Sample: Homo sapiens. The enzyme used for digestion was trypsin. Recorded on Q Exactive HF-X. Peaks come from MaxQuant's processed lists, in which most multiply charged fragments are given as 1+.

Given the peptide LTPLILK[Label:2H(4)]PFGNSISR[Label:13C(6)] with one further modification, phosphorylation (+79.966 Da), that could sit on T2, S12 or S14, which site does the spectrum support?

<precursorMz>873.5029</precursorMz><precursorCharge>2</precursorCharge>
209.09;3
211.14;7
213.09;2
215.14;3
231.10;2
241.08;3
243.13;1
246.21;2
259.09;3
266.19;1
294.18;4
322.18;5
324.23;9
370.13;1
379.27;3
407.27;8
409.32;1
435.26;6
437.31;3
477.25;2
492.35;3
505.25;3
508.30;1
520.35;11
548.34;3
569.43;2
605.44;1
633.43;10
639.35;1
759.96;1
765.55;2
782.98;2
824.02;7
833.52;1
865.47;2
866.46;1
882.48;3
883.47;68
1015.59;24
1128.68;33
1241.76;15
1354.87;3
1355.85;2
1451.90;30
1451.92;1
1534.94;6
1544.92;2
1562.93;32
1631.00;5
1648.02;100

Compatible with y8 at 883.47, y10 at 1128.68 and y13 at 1451.90: T2. Not compatible: S12. Checked against y8 at 883.47, y10 at 1128.68 and y13 at 1451.90: T2 fits, no fit for S14. The modified residue is T2: LT[Phospho]PLILK[Label:2H(4)]PFGNSISR[Label:13C(6)].

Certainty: 99%
Labelled peaks:
y6 639.35
y8 +PF 883.47
y9 +K[Label:2H(4)] 1015.59
y9++ 508.30
y10 +L 1128.68
y11 +I 1241.76
y13 +PL 1451.90
b4 505.25
y8-H2O 865.47
y14-H3PO4 1534.94
b3-H3PO4 294.18
b4-H3PO4 407.27
b5-H3PO4 520.35
b6-H3PO4 633.43
b7-H3PO4 765.55
a4 477.25
int(PL) 211.14
int(LK[Label:2H(4)]) 246.21
int(PLI) 324.23
int(PLIL) 437.31
int(PLILK[Label:2H(4)]) 569.43